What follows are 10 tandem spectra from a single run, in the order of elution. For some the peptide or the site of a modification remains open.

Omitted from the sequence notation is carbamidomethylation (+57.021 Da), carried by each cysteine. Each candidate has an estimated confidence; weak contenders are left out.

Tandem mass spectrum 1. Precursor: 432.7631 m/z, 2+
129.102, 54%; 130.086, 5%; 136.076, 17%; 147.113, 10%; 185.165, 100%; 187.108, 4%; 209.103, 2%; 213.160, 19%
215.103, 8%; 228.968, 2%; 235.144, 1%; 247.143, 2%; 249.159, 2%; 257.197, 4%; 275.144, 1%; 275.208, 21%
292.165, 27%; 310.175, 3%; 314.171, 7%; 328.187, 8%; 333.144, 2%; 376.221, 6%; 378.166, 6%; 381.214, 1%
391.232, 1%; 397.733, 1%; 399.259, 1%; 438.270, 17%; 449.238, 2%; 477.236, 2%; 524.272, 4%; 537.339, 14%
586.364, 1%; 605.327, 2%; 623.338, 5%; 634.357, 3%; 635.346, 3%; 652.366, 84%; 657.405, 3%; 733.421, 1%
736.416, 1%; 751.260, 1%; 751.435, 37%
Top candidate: LVDVYKK
Match confidence: high
Alternative assignments: nothing close
Precursor error: -0.0 ppm; Bond coverage: 6 of 6
Peaks accounted for: y1 +K at 147.113; y2 +K at 275.208; y3 +Y at 438.270; y4 +V at 537.339; y5 +D at 652.366; y6 +V at 751.435; y6++ at 376.221; b2 +LV at 213.160; b3 +D at 328.187; y1-H2O at 129.102; y1-NH3 at 130.086; y2-H2O at 257.197; y5-H2O at 634.357; y6-H2O at 733.421; b3-H2O at 310.175; a2 at 185.165; int VD-CO at 187.108; int VD at 215.103; int YK at 292.165; int VDV at 314.171; int DVY at 378.166; int VYK at 391.232; int VDVY at 477.236; Y immonium at 136.076

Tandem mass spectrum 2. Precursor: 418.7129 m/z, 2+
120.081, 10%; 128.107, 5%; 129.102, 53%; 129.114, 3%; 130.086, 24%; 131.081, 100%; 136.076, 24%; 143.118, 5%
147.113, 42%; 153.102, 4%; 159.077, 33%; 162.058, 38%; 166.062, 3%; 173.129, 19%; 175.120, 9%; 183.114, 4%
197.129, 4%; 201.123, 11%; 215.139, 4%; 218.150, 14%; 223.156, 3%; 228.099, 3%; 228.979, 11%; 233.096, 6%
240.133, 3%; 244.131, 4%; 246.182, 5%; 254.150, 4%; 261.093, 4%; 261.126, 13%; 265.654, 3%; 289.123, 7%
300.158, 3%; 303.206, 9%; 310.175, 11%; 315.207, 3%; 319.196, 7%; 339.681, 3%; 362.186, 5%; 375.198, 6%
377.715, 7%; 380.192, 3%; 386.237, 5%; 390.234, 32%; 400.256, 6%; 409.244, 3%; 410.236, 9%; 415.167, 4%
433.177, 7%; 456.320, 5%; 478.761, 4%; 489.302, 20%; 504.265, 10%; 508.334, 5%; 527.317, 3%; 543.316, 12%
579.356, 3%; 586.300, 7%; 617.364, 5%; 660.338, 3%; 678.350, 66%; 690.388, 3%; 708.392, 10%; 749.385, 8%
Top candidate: unidentified

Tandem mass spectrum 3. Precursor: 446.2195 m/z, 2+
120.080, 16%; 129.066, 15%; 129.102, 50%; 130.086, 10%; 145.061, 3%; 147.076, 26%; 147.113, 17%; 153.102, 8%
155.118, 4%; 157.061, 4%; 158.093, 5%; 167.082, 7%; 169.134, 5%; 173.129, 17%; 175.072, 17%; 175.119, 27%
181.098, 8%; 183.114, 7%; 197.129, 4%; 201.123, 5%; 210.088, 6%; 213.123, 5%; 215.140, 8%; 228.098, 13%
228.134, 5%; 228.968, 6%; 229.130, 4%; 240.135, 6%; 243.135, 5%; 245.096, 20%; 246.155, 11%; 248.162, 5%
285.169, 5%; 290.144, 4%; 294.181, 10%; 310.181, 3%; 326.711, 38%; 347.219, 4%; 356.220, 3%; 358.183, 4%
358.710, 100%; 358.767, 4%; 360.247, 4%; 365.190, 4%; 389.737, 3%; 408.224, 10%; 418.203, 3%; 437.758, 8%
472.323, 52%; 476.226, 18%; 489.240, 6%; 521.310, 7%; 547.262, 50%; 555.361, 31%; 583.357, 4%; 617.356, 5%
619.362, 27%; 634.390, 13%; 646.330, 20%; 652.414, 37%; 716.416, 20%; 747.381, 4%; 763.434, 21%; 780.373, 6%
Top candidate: GSTVAWDR
Match confidence: high
Alternative assignments: nothing close
Precursor error: -0.2 ppm; Bond coverage: 6 of 7
Peaks accounted for: y1 +R at 175.119; y2 +D at 290.144; y3 +W at 476.226; y4 +A at 547.262; y5 +V at 646.330; y6 +T at 747.381; b2 +GS at 145.061; y1-NH3 at 158.093; y6-H2O++ at 365.190; b3-H2O at 228.098

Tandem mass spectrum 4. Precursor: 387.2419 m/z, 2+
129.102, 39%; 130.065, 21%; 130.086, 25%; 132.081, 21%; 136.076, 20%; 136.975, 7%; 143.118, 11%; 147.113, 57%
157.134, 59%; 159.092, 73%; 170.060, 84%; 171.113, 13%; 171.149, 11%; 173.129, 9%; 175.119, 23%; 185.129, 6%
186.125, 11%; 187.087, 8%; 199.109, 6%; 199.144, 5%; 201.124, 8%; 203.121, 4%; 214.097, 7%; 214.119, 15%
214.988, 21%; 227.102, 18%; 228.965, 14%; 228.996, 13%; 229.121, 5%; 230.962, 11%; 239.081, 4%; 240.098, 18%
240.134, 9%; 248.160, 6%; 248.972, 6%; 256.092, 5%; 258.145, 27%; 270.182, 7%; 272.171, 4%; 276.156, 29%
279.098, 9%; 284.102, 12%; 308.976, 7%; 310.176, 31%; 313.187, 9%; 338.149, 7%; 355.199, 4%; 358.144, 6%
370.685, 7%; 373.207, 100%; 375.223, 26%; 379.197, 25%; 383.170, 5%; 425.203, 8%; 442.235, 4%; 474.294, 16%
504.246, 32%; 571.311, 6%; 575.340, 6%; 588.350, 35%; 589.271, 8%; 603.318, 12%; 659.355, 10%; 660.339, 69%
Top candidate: no peptide assigned

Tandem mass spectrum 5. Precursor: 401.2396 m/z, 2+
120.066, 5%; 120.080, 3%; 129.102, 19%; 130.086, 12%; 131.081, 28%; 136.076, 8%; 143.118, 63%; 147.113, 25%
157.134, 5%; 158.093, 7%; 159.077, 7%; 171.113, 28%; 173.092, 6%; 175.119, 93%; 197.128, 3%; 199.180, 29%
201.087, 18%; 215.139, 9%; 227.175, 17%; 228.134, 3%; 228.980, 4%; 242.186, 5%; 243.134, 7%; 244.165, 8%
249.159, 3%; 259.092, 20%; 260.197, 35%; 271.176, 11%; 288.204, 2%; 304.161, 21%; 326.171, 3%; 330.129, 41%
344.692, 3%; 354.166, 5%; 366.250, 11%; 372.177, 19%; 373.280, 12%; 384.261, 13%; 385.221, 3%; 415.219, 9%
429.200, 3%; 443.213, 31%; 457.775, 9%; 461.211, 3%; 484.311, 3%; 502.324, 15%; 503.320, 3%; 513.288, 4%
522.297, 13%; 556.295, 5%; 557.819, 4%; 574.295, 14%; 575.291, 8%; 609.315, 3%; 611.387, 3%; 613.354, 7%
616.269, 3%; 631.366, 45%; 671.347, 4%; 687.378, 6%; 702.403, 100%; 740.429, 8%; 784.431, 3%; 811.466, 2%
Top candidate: VAEEIIK
Match confidence: very high
Alternative assignments: nothing close
Precursor error: +0.3 ppm; Bond coverage: 6 of 6
Peaks accounted for: y1 +K at 147.113; y2 +I at 260.197; y3 +I at 373.280; y4 +E at 502.324; y5 +E at 631.366; y6 +A at 702.403; b2 +VA at 171.113; b4 +EE at 429.200; y1-H2O at 129.102; y1-NH3 at 130.086; y2-H2O at 242.186; y4-H2O at 484.311; y5-H2O at 613.354; a2 at 143.118; int AEE at 330.129; int EEI-H2O at 354.166; int EEI at 372.177; int AEEI at 443.213

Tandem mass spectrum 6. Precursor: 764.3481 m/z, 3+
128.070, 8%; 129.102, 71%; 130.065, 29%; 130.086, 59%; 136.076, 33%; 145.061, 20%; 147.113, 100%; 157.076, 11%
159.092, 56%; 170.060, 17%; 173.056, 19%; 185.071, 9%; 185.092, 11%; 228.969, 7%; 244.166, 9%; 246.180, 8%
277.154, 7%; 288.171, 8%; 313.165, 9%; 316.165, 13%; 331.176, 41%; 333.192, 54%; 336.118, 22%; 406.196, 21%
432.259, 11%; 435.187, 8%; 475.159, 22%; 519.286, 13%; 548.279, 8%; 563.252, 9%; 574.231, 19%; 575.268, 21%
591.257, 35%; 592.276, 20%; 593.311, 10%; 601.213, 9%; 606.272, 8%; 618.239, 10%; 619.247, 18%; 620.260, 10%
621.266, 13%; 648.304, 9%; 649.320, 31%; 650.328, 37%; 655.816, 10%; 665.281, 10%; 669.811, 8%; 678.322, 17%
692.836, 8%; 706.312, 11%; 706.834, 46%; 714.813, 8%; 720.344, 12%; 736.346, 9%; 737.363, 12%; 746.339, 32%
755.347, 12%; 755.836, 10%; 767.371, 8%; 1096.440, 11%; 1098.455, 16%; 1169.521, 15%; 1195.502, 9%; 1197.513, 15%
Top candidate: unknown

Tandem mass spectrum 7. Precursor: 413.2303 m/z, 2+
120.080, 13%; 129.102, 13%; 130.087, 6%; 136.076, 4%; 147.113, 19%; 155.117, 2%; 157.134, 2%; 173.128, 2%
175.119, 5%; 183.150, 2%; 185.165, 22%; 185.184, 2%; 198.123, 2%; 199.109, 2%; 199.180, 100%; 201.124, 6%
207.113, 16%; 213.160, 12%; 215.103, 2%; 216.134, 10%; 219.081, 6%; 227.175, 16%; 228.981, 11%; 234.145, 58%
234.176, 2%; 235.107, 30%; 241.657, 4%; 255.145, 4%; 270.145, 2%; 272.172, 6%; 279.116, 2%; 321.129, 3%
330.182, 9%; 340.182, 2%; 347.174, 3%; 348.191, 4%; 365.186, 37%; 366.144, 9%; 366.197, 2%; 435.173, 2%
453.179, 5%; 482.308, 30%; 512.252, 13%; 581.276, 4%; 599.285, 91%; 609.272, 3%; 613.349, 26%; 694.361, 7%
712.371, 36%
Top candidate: LLSFMSK
Match confidence: very high
Alternative assignments: nothing close
Precursor error: -0.7 ppm; Bond coverage: 6 of 6
Peaks accounted for: y1 +K at 147.113; y2 +S at 234.145; y3 +M at 365.186; y4 +F at 512.252; y5 +S at 599.285; y6 +L at 712.371; b2 +LL at 227.175; y1-H2O at 129.102; y1-NH3 at 130.087; y2-H2O at 216.134; y3-H2O at 347.174; y5-H2O at 581.276; y6-H2O at 694.361; a2 at 199.180; int LS-CO at 173.128; int LS at 201.124; int SF-CO at 207.113; int MS at 219.081; int SF at 235.107; int FM at 279.116; int LSF-H2O at 330.182; int LSF at 348.191; int SFMS at 453.179; F immonium at 120.080

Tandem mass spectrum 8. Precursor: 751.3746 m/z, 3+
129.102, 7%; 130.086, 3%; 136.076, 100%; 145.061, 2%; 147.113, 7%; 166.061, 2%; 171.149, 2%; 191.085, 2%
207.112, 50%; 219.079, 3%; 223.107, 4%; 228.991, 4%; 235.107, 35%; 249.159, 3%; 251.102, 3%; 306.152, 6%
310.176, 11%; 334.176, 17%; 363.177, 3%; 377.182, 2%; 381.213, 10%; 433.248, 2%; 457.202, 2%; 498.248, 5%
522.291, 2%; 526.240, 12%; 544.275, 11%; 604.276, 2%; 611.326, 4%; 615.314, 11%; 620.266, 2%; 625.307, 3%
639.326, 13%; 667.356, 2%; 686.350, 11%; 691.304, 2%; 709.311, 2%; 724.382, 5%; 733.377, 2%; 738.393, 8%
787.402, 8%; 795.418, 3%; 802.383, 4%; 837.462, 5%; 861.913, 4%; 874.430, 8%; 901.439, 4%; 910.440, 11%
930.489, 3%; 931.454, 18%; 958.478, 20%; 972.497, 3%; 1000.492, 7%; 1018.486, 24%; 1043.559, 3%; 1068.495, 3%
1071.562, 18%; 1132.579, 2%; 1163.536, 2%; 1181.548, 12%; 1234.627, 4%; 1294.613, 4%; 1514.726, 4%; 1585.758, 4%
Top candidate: unassigned

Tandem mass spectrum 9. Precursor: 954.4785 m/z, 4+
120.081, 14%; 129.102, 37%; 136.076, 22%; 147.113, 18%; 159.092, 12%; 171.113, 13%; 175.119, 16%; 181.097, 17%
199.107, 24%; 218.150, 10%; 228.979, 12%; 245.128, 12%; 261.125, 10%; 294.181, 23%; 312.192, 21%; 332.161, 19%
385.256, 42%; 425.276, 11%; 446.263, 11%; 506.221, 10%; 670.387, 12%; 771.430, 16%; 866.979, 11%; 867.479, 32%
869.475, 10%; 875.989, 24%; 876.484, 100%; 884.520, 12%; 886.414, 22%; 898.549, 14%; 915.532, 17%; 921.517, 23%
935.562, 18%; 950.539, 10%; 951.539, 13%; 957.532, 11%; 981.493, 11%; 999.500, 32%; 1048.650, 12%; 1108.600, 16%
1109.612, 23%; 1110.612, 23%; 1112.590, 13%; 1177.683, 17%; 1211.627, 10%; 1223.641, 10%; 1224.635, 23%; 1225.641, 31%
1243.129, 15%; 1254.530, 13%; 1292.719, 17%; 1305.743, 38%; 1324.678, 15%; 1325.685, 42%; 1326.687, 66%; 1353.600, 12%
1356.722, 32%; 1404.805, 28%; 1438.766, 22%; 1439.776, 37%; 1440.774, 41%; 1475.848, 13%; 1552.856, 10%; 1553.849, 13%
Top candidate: no confident match

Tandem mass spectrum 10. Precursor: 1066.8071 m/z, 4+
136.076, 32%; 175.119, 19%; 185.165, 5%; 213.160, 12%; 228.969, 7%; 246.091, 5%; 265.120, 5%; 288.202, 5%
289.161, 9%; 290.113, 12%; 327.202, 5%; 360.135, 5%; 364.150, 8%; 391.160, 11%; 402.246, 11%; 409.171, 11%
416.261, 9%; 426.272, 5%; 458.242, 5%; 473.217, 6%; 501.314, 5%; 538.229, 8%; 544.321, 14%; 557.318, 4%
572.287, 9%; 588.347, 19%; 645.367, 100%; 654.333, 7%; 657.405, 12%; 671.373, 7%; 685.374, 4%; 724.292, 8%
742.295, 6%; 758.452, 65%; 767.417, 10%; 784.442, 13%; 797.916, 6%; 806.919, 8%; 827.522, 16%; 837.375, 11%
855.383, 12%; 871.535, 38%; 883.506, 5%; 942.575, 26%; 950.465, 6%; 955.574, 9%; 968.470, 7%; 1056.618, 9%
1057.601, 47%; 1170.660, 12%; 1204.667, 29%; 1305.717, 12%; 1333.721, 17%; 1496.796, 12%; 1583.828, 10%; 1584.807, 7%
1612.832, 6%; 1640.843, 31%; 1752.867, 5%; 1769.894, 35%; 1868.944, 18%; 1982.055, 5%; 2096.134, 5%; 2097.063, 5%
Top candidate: none found

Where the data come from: Sample details: organism: Metallosphaera javensis and Candidatus Micrarchaeota ARM-1; material: whole cells; treatment: co-culture with symbiont ARM-1. The sample was digested using trypsin. MS instrument: Orbitrap Exploris 480 | fragmentation: HCD.